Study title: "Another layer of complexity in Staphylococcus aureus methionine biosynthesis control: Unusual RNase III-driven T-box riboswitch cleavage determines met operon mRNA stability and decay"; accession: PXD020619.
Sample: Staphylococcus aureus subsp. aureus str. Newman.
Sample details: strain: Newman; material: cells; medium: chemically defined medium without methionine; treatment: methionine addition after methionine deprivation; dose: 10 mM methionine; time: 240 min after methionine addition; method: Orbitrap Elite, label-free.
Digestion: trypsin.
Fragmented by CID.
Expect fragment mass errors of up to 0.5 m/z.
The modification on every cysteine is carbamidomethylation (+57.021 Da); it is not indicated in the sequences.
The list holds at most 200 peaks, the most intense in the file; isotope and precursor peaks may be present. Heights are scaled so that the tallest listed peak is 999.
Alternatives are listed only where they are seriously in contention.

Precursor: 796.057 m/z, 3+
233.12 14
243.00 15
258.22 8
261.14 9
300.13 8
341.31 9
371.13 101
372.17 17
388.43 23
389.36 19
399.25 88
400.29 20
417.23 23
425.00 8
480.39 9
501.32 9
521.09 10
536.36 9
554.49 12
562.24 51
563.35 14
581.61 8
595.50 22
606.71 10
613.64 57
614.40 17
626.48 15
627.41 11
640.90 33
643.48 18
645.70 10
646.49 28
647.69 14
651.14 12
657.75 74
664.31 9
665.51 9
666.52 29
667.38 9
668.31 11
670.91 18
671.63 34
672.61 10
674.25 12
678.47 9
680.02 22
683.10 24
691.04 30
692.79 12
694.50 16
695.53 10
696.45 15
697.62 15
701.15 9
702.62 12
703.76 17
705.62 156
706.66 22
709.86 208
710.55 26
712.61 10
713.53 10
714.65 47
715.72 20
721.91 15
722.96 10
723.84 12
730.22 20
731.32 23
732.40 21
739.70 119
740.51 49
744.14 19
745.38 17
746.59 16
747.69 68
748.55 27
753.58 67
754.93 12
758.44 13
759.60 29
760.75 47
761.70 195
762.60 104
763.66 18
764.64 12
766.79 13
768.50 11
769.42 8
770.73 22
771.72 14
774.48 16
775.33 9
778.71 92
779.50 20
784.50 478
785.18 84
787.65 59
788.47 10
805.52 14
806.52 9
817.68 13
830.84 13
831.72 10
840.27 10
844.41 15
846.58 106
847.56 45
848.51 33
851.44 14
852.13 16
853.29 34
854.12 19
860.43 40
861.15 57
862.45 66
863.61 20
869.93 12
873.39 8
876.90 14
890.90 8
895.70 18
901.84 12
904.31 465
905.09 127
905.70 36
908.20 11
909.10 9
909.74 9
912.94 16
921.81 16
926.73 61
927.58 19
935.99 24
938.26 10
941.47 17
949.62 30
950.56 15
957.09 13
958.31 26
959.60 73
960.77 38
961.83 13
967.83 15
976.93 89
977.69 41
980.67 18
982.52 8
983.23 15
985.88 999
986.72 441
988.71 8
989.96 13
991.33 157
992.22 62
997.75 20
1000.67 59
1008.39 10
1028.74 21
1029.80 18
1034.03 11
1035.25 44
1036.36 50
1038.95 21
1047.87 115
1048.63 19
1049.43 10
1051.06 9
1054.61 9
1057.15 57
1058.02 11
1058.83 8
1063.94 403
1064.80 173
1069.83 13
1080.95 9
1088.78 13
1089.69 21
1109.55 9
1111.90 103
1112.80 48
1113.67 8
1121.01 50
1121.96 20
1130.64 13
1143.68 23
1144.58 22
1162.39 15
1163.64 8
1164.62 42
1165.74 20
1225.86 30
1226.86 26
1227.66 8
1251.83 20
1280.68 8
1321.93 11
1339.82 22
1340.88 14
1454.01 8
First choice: EMGVYSELHDHEISIEEIKK 99%
Molecular formula: C104H164N26O36S | Calculated monoisotopic mass: 2385.1522 Da | Intensity explained: 42% | Protein match: GMP synthase [glutamine-hydrolyzing] (guaA, A6QE71) | Location: 29-48 | Order not shown by the fragments: E1-M2, E7-L8, H9-D10, H11-E12, I18-K20
Fragment matches: 388.43 (y3), 399.25 (b4-18), 400.29 (b4-18 M+1), 417.23 (b4), 562.24 (b5-18), 563.35 (b5-18 M+1), 646.49 (y5), 647.69 (y5 M+1), 705.62 (b12-18^2+), 709.86 (y18^3+), 739.70 (y12^2+), 759.60 (y6), 761.70 (b13-18^2+), 846.58 (y7), 847.56 (y7 M+1), 860.43 (y14^2+), 904.31 (y15^2+), 959.60 (y8), 960.77 (y8 M+1), 976.93 (y16-18^2+ or y16-17^2+), 985.88 (y16^2+), 991.33 (b17-18^2+ or b17-17^2+), 1035.25 (y17^2+), 1063.94 (y18^2+), 1111.90 (b19-18^2+ or b19-17^2+), 1225.86 (y10), 1226.86 (y10 M+1)